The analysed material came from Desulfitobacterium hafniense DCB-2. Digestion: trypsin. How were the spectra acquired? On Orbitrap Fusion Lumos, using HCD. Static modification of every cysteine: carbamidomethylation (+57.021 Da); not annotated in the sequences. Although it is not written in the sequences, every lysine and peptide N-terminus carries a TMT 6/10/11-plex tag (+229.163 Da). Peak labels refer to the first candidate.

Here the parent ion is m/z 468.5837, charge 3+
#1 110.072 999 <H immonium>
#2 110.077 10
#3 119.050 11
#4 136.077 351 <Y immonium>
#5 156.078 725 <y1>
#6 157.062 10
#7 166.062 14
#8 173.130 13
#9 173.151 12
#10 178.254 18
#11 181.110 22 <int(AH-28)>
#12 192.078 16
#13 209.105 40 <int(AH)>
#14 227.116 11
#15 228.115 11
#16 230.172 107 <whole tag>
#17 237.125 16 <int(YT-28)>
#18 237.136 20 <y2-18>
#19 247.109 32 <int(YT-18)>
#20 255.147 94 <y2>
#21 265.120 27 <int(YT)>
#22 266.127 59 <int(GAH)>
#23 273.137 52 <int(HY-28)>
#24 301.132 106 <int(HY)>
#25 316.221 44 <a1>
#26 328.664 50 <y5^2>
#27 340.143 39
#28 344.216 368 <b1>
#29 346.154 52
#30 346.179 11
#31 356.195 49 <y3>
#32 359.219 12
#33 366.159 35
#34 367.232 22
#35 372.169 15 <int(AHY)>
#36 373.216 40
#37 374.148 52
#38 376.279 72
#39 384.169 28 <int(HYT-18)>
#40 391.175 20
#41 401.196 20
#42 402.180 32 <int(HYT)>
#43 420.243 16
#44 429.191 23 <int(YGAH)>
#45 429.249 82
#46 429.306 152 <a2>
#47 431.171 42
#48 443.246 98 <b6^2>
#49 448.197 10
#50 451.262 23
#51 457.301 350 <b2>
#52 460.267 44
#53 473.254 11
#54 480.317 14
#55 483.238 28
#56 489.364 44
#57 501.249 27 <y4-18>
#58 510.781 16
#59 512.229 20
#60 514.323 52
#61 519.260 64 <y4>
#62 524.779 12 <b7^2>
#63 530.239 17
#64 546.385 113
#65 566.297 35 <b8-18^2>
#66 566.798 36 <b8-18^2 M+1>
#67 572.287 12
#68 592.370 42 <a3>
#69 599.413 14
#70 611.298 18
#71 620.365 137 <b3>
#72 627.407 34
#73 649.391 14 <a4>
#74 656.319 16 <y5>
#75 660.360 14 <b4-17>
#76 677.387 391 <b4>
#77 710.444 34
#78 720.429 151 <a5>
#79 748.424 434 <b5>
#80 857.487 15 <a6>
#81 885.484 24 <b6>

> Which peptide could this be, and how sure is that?
NLYGAHYTVH 99%

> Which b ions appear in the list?
b1, b2, b3, b4, b5, b6 and b7.

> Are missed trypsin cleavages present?
Missed sites: 0.